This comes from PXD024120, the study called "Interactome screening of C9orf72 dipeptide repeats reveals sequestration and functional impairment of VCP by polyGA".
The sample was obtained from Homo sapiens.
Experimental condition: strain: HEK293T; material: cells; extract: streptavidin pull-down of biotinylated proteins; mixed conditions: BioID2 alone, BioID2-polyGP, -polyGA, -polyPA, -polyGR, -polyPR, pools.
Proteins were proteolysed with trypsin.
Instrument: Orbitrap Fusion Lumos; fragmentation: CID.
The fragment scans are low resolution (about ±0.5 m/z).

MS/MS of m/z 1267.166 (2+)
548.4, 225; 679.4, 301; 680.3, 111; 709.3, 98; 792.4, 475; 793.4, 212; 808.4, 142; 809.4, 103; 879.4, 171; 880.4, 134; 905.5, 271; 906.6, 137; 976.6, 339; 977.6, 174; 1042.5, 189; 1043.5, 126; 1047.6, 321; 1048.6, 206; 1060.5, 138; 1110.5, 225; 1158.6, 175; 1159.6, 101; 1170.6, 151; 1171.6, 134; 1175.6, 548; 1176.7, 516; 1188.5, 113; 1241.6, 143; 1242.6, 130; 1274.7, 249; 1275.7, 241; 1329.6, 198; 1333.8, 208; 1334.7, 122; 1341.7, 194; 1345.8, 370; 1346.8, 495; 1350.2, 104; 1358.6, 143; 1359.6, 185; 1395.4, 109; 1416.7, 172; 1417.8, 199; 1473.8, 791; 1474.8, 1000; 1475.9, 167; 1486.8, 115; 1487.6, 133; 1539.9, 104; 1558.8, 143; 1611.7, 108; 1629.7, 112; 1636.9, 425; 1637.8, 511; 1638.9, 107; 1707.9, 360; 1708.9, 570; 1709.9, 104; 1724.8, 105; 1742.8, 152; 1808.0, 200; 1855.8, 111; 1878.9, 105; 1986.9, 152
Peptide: SINPDEAVAYGAAVQAAILMGDK(+229.16)
Confidence: 0.99
PTMs: a TMT 6/10/11-plex tag on K23
Bonds covered: 13 of 22
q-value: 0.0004
Observed mass: 2532.317 Da
Order taken from the database: S1-V8, G21-K23
Peak labels: {"1473.8": "y13", "1175.6": "y9", "1637.8": "y14+i", "792.4": "y5", "1636.9": "y14", "1345.8": "y11", "1707.9": "y15", "976.6": "y7", "1047.6": "y8", "679.4": "y4", "905.5": "y6", "1274.7": "y10", "1275.7": "y10+i", "548.4": "y3", "793.4": "y5+i", "1048.6": "y8+i", "1341.7": "b14-NH3", "1042.5": "b10-H2O", "1158.6": "y9-NH3", "977.6": "y7+i", "1416.7": "y12", "879.4": "b9-H2O", "1170.6": "b12-H2O", "1358.6": "b14", "1241.6": "b13-H2O", "808.4": "b8-H2O", "1060.5": "b10", "906.6": "y6+i", "1171.6": "b12-H2O+i", "1487.6": "b15+i", "1486.8": "b15", "1188.5": "b12", "680.3": "y4+i", "1611.7": "b17-NH3", "1724.8": "b18-NH3", "1159.6": "y9-NH3+i", "709.3": "b7-H2O"}